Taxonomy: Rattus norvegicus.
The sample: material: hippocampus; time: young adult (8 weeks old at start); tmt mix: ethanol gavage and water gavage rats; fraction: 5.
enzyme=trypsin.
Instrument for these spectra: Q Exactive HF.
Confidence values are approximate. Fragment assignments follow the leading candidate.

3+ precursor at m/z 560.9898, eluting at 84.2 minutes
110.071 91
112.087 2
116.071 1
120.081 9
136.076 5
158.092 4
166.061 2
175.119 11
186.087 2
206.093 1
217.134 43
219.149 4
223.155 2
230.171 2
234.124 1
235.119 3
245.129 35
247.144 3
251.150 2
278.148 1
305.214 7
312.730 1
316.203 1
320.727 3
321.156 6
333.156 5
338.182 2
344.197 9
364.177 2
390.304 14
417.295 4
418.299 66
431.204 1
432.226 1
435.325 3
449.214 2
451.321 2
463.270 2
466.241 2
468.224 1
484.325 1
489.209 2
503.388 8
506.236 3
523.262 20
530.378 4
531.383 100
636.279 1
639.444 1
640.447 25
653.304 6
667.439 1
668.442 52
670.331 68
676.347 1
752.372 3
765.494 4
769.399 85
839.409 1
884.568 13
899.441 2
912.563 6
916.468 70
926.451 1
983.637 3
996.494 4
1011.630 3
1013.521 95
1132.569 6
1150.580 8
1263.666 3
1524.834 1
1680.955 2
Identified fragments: 175.119: y1+, 338.182: y2+, 466.241: y3+, 523.262: y4+, 670.331: y5+, 769.399: y6+, 916.468: y7+, 1013.521: y8+, 1150.580: y9+, 1263.666: y10+, 418.299: b1+, 531.383: b2+, 668.442: b3+, 765.494: b4+, 912.563: b5+, 1011.630: b6+, 158.092: y1-NH3+, 321.156: y2-NH3+, 449.214: y3-NH3+, 506.236: y4-NH3+, 653.304: y5-NH3+, 752.372: y6-NH3+, 899.441: y7-NH3+, 996.494: y8-NH3+, 390.304: a1+, 503.388: a2+, 640.447: a3+, 884.568: a5+, 983.637: a6+, 1680.955: parent+, 186.087: int. GQ, 217.134: int. PF-CO, 219.149: int. FV-CO, 223.155: int. LH-CO, 235.119: int. HP, 245.129: int. PF, 247.144: int. FV, 251.150: int. LH, 333.156: int. FGQ, 344.197: int. PFV, 432.226: int. VFGQ, 676.347: int. PFVFGQ, 110.071: H immonium, 112.087: R-NH3 immonium, 120.081: F immonium, 136.076: Y immonium, 305.214: tag ion
Top candidate: (tmtpro)-LLHPFVFGQYR
Match probability: 99%
Molecular formula: C76[13C]7H122N18[15N]2O17
Calculated monoisotopic mass: 1679.9472 Da
Precursor mass error: +0.2 ppm
Bond coverage: 10 of 10
Measured neutral mass: 1679.948 Da
Stretches of unproven order: none